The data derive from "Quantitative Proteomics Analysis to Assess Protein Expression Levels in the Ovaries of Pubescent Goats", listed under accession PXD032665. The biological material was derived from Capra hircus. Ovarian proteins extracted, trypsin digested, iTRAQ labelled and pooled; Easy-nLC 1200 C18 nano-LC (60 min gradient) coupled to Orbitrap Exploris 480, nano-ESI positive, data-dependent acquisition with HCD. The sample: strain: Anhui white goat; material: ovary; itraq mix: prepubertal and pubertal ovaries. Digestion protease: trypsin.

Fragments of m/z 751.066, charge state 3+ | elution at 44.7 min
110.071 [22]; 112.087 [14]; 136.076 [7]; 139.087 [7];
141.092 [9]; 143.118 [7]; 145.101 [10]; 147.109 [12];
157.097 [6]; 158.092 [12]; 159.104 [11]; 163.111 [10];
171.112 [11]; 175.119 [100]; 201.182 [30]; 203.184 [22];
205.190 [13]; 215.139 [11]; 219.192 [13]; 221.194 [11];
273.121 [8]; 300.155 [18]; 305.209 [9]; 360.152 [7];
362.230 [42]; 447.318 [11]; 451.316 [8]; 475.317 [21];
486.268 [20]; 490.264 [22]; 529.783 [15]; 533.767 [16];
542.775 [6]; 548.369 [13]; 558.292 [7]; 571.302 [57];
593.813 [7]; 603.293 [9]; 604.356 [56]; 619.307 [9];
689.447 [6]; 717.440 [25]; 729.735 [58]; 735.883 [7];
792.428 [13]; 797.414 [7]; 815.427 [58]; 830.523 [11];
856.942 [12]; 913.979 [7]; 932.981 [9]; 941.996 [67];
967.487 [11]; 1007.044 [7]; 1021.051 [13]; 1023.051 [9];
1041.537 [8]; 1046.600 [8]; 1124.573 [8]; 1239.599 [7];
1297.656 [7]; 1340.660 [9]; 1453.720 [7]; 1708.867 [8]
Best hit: [iTRAQ8plex]-GIEILTDM[Oxidation]SRPVELSDR
Certainty: 0.99
Modified residues: an iTRAQ 8-plex tag on the N-terminus and oxidation on M8 | Formula: C88[13C]7H163N26[15N]O33S | Theoretical neutral mass: 2250.1833 Da | Precursor neutral mass: 2250.176 Da | Residues the ladder does not order: T6-D7, P11-V12, L14-D16
Ion assignments:
ion	m/z
Imm-R-NH3	112.087
y1-NH3	158.092
y1	175.119
LT internal	215.139
y2-NH3	273.121
y3-NH3	360.152
b1	362.230
a2	447.318
b2	475.317
y8++	486.268
y4	490.264
y9++	529.783
y10-CH4SO++	571.302
y10++	603.293
b3	604.356
y5	619.307
a4	689.447
b4	717.440
prec-CH4SO+++	729.735
y7-H2O	797.414
y7	815.427
b5	830.523
y9-NH3	1041.537
b7	1046.600